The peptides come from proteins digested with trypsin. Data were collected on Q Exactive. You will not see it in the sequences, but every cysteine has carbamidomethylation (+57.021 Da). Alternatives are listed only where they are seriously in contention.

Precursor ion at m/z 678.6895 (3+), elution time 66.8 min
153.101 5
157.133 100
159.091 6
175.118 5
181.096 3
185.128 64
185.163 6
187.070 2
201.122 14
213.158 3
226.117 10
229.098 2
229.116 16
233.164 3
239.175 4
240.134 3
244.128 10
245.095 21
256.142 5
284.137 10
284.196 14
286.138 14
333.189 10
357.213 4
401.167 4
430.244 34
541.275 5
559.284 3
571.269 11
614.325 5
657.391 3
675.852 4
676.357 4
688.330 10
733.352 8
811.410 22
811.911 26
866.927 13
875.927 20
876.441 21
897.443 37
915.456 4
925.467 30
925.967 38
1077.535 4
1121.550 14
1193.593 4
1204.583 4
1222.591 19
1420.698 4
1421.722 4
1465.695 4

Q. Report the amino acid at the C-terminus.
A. K, that is, lysine.

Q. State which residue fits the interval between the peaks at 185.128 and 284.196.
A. That is a gap of 99.068, so it matches valine (V) (residue mass 99.068).

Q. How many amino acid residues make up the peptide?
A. It has 18 residues.

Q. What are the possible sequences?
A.
#1 AIVEGVDKTGFTKEEPWK 99%

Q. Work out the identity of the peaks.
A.
  157.133 a2
  159.091 W immonium
  185.128 b2
  185.163 int IV-CO
  187.070 int EG
  201.122 int VE-CO
  213.158 int IV
  229.116 int VE
  244.128 int DK
  256.142 int PW-CO
  284.137 int PW
  284.196 b3
  286.138 int VEG
  333.189 y2
  401.167 int EGVD
  430.244 y3
  541.275 y4-H2O
  559.284 y4
  675.852 y11++
  676.357 y11++ iso1
  688.330 y5
  811.410 y14++
  811.911 y14++ iso1
  866.927 y15-H2O++
  875.927 y15++
  925.467 y16++
  925.967 y16++ iso1
  1121.550 y9
  1204.583 y10-H2O
  1222.591 y10

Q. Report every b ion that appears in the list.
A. b2 and b3.

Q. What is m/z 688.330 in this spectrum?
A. That's y5 at m/z 688.330, in other words the last 5 residues (EEPWK), charge 1+.

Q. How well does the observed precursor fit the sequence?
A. The expected m/z is 678.6896, making the error -0.1 ppm.

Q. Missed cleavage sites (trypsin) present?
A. The enzyme failed to cut after K8 and K13, giving a count of 2.